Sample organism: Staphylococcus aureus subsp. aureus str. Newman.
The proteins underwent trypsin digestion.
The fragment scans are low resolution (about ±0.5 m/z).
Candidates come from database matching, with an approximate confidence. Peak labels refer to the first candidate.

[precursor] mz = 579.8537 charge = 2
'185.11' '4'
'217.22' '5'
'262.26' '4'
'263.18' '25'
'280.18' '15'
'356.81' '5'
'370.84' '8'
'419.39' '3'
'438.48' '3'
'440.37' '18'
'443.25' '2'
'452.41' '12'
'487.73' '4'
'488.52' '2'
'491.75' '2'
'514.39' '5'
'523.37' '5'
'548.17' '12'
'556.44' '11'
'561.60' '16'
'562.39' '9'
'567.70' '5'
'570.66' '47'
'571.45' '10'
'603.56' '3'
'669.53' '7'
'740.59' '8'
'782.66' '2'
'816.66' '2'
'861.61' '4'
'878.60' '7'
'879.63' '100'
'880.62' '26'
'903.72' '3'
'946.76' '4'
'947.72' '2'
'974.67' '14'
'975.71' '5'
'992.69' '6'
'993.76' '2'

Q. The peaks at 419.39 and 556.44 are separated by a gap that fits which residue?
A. The spacing comes out at 137.05. That corresponds to histidine (H), residue mass 137.06.

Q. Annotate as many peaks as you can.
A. 185.11 (y1 +R(+10.01)), 419.39 (y3 +YA), 556.44 (y4 +H), 669.53 (y5 +L), 879.63 (y7 +PL), 440.37 (y7²⁺), 523.37 (y8²⁺ +R(+10.01)), 280.18 (b2 +LR(+10.01)), 603.56 (b5 +PLL), 740.59 (b6 +H), 903.72 (b7 +Y), 452.41 (b7²⁺), 974.67 (b8 +A), 861.61 (y7-H2O), 262.26 (b2-H2O), 263.18 (b2-NH3), 946.76 (a8), 570.66 (precursor-H2O²⁺), 880.62 (y7 13C), 975.71 (b8 13C)

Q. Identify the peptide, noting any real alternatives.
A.
#1 LR(+10.01)PLLHYAR(+10.01) (prob. 99%)